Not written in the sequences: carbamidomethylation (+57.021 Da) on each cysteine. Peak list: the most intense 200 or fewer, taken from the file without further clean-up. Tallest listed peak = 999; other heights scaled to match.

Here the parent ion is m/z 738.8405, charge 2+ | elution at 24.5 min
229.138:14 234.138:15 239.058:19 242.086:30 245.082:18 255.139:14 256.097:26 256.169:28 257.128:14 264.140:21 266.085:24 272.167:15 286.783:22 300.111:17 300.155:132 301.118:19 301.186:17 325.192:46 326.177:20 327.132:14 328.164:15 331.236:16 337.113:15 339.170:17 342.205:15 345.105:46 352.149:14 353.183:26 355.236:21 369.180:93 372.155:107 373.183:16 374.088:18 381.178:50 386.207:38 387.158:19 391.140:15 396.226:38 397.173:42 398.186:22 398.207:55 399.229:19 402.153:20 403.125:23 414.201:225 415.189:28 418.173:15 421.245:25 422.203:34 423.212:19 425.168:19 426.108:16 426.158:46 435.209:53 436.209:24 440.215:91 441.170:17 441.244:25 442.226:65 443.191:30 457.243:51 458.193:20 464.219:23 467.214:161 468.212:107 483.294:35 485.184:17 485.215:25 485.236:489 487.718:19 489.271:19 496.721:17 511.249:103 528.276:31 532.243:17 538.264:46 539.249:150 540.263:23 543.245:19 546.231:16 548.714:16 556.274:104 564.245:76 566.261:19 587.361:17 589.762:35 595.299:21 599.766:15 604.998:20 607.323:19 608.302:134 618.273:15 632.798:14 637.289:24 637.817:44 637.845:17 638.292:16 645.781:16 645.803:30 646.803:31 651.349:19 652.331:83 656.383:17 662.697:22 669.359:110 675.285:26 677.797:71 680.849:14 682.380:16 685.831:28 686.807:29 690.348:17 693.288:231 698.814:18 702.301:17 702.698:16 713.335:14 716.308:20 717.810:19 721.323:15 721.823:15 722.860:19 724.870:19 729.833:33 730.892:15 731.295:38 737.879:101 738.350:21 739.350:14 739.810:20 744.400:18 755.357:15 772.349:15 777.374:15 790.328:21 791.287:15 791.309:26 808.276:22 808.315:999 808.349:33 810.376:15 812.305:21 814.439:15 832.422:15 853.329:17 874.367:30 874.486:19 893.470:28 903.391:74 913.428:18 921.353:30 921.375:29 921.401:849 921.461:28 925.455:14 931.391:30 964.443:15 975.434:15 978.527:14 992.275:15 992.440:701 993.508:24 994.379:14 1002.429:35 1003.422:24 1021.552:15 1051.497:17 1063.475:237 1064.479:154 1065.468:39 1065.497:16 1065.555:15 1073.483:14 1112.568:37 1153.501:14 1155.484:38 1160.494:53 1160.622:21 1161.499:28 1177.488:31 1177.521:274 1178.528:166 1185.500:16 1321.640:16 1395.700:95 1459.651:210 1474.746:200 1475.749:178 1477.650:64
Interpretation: DALNAALDEEMER, very strong, 99%
Modified residues: none
Precursor mass error: +6.9 ppm
Matched intensity: 55%
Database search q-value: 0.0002
Residues the ladder does not order: D1-A2, M11-R13
Fragment ions: [(256.169, "internal AAL"), (300.155, "b3"), (386.207, "a4"), (397.173, "b4-NH3"), (414.201, "b4"), (418.173, "y3-NH3"), (435.209, "y3"), (436.209, "y3 M+1"), (457.243, "a5"), (485.236, "b5"), (487.718, "y8-H2O²⁺"), (496.721, "y8²⁺"), (528.276, "a6"), (532.243, "y9²⁺"), (538.264, "b6-H2O"), (539.249, "b6-NH3"), (546.231, "y4-H2O"), (556.274, "b6"), (564.245, "y4"), (637.289, "y11-NH3²⁺"), (645.803, "y11²⁺"), (651.349, "b7-H2O"), (652.331, "b7-NH3"), (669.359, "b7"), (675.285, "y5-H2O"), (693.288, "y5"), (729.833, "prec-H2O²⁺"), (791.287, "y6-NH3"), (808.315, "y6"), (903.391, "y7-H2O"), (913.428, "b9"), (921.401, "y7"), (992.440, "y8"), (1063.475, "y9"), (1064.479, "y9 M+1"), (1160.494, "y10-NH3"), (1161.499, "y10-NH3 M+1"), (1177.521, "y10"), (1178.528, "y10 M+1")]

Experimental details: Cleavage enzyme: trypsin. MS instrument: timsTOF Pro.